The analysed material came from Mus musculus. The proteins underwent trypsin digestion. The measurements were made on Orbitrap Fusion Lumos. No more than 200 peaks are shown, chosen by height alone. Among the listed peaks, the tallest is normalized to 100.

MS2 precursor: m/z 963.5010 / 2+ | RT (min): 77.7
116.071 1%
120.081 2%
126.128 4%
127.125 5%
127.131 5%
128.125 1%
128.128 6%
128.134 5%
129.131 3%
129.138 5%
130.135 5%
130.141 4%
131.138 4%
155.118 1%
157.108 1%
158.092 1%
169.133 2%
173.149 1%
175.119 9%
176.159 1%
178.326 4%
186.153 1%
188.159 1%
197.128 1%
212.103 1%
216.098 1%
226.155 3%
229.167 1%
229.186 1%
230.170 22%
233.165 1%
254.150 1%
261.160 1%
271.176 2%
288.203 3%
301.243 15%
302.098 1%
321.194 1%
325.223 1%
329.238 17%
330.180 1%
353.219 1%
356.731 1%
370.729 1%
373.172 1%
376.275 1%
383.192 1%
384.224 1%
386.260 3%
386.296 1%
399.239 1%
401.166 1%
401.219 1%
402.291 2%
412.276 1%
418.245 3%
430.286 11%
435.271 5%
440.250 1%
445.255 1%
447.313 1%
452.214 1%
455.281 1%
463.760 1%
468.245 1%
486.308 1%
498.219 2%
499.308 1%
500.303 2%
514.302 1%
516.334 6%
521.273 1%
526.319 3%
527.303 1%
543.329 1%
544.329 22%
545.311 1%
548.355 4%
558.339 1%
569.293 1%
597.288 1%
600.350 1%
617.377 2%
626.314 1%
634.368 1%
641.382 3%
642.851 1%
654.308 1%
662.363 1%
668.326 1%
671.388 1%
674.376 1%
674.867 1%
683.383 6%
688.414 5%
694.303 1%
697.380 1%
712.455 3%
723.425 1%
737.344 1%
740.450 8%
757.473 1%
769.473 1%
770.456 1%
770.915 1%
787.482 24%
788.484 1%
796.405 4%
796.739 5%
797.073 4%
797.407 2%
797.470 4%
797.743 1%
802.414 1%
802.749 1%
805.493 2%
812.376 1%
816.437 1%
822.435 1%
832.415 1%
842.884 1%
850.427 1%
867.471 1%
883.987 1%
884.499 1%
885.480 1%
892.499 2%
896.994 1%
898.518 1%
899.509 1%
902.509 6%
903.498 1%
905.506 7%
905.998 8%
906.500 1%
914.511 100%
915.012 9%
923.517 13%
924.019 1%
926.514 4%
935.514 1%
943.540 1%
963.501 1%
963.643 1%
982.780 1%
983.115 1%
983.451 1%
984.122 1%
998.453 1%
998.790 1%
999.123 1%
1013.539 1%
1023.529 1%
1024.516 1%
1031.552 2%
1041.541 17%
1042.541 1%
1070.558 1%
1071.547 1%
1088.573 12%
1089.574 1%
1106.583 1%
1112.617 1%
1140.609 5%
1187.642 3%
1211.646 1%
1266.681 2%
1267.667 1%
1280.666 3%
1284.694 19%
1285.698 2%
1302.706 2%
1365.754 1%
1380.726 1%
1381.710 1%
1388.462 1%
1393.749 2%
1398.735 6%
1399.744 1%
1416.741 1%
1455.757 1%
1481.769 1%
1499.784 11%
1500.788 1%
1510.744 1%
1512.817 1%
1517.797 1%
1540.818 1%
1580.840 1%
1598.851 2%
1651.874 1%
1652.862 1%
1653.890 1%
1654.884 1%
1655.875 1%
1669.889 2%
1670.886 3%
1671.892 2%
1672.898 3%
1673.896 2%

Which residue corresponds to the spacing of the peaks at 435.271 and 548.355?
The match is leucine or isoleucine (L/I): gap 113.084, residue mass 113.084.

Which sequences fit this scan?
[+229.1629]-VTNPVGEDVAS[+79.9663]IFLR (99%)

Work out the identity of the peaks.
y1 +R 175.119
y2 +L 288.203
y3 +F 435.271
y4 +I 548.355
b1 +[+229.1629]-V 329.238
b2 +T 430.286
b3 +N 544.329
b4 +P 641.382
b5 +V 740.450
b6 +G 797.470
b7 +E 926.514
b8 +D 1041.541
b9 +V 1140.609
b10 +A 1211.646
y1-H2O 157.108
y1-NH3 158.092
y2-NH3 271.176
y3-NH3 418.245
y5-H3PO4 617.377
y6-H3PO4 688.414
y7-H3PO4 787.482
y8-H3PO4 902.509
y8-NH3 983.451
y9-H3PO4 1031.552
y10-H3PO4 1088.573
y11-H3PO4 1187.642
y12-H3PO4 1284.694
y12-H3PO4++ 642.851
y13-H3PO4 1398.735
y14-H3PO4 1499.784
b2-H2O 412.276
b3-H2O 526.319
b3-NH3 527.303
b5-NH3 723.425
b8-H2O 1023.529
b8-NH3 1024.516
b11-H3PO4 1280.666
b12-H3PO4 1393.749
b13-H3PO4 1540.818
b14-H3PO4 1653.890
a1 301.243
a2 402.291
a3 516.334
a5 712.455
a6 769.473
a7 898.518
a8 1013.539
a9 1112.617
p-H3PO4++ 914.511
p++ 963.501
int. PV-CO 169.133
int. PV 197.128
int. NP 212.103
int. TN 216.098
int. IF-CO 233.165
int. PVG 254.150
int. IF 261.160
int. GED 302.098
int. PVGE 383.192
int. VGED 401.166
int. PVGED 498.219
int. PVGEDV 597.288
Imm-F 120.081
intact tag 230.170
reporter 126.128
reporter 127.125
reporter 127.131
reporter 128.125
reporter 128.128
reporter 128.134
reporter 129.131
reporter 129.138
reporter 130.135
reporter 130.141
reporter 131.138
y7-H3PO4 isotope 788.484
p-H3PO4++ isotope 915.012
b8 isotope 1042.541
y10-H3PO4 isotope 1089.574
y12-H3PO4 isotope 1285.698
y13-H3PO4 isotope 1399.744
y14-H3PO4 isotope 1500.788
b14-H3PO4 isotope 1654.884
b14-H3PO4 2nd isotope 1655.875

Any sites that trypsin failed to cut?
Missed sites: 0.

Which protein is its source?
Myosin-binding protein C, fast-type (Mybpc2, Q5XKE0), residues 615 to 629.